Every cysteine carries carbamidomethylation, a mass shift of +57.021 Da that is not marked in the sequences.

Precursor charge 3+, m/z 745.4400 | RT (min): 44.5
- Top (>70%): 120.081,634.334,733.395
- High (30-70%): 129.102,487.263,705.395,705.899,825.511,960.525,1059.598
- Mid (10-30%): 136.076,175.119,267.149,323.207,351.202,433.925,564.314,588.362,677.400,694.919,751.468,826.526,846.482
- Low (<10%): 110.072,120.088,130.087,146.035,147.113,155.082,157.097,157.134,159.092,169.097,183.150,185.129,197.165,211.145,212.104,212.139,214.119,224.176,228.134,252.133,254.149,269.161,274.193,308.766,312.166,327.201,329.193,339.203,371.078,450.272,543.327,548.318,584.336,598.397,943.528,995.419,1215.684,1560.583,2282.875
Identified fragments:
120.081	Imm-F
129.102	internal GV-CO
155.082	internal PG
157.097	internal GV
175.119	y1
214.119	internal VN
224.176	b2-H2O
228.134	internal NI
252.133	internal PPG
254.149	internal GVP
312.166	y3-NH3
327.201	internal VNI
329.193	y3
351.202	internal GVPP
450.272	internal PPGVV
487.263	y5
564.314	internal PPGVVN
588.362	b12(2+)
598.397	b5
634.334	y6
694.919	b14(2+)
705.395	y14(2+)
705.899	y14(2+) M+1
733.395	y7
751.468	b15(2+)
825.511	b8
846.482	y8
960.525	y9
1059.598	y10
1215.684	y12
Proposed sequence: KLLDKAGVPPGVVNIVFGTGPR
ID confidence: 99%
Formula: C103H172N28O27
Calculated mass: 2233.2947 Da
Intensity explained: 75%
Source protein: 2-aminomuconic semialdehyde dehydrogenase (ALDH8A1, Q9H2A2)
Order not shown by the fragments: K1-K5, A6-V8, G11-V12, G18-T19, G20-P21

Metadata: Material from Homo sapiens was analysed. Fragment ions were generated by HCD.